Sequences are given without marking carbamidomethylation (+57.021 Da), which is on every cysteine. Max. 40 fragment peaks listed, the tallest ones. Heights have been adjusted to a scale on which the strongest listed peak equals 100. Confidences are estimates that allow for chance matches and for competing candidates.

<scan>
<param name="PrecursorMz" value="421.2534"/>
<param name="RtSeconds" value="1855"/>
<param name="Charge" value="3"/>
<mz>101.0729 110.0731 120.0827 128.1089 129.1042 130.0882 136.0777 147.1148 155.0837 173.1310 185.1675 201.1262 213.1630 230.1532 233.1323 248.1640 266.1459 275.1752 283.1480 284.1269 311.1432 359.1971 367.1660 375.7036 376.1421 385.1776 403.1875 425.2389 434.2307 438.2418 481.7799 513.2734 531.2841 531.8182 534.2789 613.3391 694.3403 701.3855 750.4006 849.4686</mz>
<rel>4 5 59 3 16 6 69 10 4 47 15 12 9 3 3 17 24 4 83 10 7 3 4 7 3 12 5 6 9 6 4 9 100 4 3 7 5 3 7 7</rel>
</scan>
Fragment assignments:
147.1148	y1+
248.1640	y2+
613.3391	y5+
750.4006	y6+
375.7036	y6++
849.4686	y7+
425.2389	y7++
481.7799	y8++
201.1262	b2+
129.1042	y1-H2O+
130.0882	y1-NH3+
230.1532	y2-H2O+
173.1310	a2+
110.0731	Imm-H
Putative peptide: TVVIVHHDLTK (confidence 0.99)
Modifications: none; Matched intensity: 25%; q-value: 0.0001; Measured neutral mass: 1260.738 Da; Residues the ladder does not order: T1-V2, H7-L9

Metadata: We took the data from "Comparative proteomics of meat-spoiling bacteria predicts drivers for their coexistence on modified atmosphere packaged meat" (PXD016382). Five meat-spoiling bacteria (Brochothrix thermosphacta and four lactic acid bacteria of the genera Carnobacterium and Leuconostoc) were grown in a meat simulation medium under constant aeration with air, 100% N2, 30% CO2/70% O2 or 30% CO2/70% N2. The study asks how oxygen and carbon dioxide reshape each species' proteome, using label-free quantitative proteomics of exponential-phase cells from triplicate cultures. Experimental condition: material: bacterial cells; medium: meat simulation medium; time: exponential growth phase. Enzymatic digestion was performed using trypsin. Recorded with HCD fragmentation (instrument: Q Exactive HF-X).